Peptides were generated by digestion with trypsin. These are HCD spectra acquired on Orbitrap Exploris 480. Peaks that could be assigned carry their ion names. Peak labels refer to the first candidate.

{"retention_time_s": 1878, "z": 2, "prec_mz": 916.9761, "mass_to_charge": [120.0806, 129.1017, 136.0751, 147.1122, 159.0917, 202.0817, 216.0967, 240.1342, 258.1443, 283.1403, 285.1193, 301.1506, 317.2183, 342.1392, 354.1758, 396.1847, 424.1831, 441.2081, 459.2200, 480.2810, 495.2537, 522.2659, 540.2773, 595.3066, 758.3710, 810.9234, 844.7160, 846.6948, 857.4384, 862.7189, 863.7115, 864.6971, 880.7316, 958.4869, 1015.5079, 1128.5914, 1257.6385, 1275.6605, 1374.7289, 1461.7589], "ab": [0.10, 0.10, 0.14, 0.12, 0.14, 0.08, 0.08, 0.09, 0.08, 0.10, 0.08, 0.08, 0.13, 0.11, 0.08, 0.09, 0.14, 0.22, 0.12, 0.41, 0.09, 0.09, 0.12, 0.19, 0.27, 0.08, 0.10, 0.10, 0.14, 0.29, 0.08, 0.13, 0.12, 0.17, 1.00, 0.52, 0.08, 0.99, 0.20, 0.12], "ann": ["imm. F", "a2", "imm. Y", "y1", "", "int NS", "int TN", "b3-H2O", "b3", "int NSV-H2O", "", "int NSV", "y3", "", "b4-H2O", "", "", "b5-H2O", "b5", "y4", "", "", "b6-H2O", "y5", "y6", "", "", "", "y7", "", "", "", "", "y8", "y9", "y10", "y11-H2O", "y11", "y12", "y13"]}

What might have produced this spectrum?
VGTNSVFLGTVYDYGIK - 0.99

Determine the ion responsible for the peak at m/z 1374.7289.
m/z 1374.7289 is due to y12, that is, the last 12 residues (VFLGTVYDYGIK), charge 1+.